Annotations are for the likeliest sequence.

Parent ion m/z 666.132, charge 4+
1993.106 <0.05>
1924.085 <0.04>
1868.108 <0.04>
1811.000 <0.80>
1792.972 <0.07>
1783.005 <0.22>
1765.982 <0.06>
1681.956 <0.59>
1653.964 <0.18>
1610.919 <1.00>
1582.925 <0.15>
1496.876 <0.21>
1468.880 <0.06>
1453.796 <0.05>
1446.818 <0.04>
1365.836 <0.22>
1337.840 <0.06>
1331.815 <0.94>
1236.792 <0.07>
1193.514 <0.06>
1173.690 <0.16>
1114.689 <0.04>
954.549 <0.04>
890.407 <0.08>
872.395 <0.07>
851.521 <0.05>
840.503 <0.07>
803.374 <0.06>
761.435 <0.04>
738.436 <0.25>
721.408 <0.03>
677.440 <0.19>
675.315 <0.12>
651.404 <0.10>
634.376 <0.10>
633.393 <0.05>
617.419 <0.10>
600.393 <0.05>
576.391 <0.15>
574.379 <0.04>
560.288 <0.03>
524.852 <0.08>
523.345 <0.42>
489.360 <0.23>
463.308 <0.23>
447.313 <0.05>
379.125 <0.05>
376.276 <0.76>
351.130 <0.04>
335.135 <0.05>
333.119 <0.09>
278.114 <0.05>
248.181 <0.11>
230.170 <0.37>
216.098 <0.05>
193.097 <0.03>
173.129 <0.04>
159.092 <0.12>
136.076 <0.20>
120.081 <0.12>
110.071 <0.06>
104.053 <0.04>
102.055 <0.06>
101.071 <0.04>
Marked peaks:
y1 +K[+229.1629] 376.28
y2 +F 523.35
y3 +Q 651.40
y4 +S 738.44
y5 +I 851.52
b4 1236.79
b5 +E 1365.84
b6 +M 1496.88
b7 +N 1610.92
b8 +A 1681.96
b9 +E 1811.00
b10 +I 1924.09
y3-18 633.39
y3-17 634.38
y4-17 721.41
b11-18 1993.11
a5 1337.84
a6 1468.88
a7 1582.93
a8 1653.96
a9 1783.01
int SQ 216.10
immonium Q 101.07
immonium E 102.06
immonium M 104.05
immonium F 120.08
immonium Y 136.08
cleaved tag 230.17
Sequence: [+229.1629]-K[+229.1629]K[+229.1629]YEEMNAEISQFK[+229.1629] [99%]
Modified residues: a TMT 6/10/11-plex tag on the N-terminus, a TMT 6/10/11-plex tag on K1, a TMT 6/10/11-plex tag on K2 and a TMT 6/10/11-plex tag on K14; Calculated monoisotopic mass: 2660.5019 Da; Matched intensity: 63%; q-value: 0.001; Precursor neutral mass: 2660.499 Da; Residues whose order the peaks leave open: K1-E4

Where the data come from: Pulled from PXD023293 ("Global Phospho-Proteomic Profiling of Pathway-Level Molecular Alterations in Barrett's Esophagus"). The sample was obtained from Homo sapiens. Conditions of this sample: material: esophageal biopsy; multiplexed: Barrett's esophagus, paired adjacent normal and non-Barrett's control biopsies. Proteins were proteolysed with trypsin. Data were collected on Q Exactive HF-X. Charge deconvolution was applied to those fragments whose charge was readable.